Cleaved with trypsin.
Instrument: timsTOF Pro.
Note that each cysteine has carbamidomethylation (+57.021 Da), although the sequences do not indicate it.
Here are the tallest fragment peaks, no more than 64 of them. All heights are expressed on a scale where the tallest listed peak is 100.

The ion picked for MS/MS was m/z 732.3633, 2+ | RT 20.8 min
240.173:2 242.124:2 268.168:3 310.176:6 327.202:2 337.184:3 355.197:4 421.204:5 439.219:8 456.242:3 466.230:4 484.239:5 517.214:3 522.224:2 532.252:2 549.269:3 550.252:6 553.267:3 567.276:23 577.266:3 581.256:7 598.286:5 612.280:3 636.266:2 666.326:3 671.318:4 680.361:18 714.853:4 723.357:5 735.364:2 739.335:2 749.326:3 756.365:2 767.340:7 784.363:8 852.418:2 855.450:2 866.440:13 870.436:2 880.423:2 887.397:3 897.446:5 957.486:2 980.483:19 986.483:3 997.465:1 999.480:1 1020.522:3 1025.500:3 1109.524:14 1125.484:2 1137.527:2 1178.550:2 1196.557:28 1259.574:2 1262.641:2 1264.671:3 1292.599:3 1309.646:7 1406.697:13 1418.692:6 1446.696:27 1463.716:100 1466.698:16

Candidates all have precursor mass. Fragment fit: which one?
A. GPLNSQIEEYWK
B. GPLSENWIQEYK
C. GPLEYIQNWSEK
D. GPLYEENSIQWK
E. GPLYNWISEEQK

Candidate B: GPLSENWIQEYK. How many b and y ions does each candidate match? 4 for A, 17 for B, 5 for C, 4 for D and 4 for E.

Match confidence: firm
Marked peaks: {"y(2)": 310.176, "y(3)": 439.219, "y(4)": 567.276, "y(5)": 680.361, "y(6)": 866.440, "y(7)": 980.483, "y(8)": 1109.524, "y(9)": 1196.557, "y(10)": 1309.646, "y(11)": 1406.697, "b(3)": 268.168, "b(4)": 355.197, "b(5)": 484.239, "b(6)": 598.286, "b(7)": 784.363, "b(8)": 897.446, "b(9)": 1025.500, "y(3)-H2O": 421.204, "y(4)-H2O": 549.269, "y(4)-NH3": 550.252, "y(9)-H2O": 1178.550, "b(4)-H2O": 337.184, "b(5)-H2O": 466.230, "b(6)-NH3": 581.256, "b(7)-NH3": 767.340, "b(8)-NH3": 880.423, "b(10)-NH3": 1137.527, "a(3)": 240.173, "a(4)": 327.202, "a(5)": 456.242, "a(7)": 756.365, "precursor-H2O++": 723.357, "precursor": 1463.716}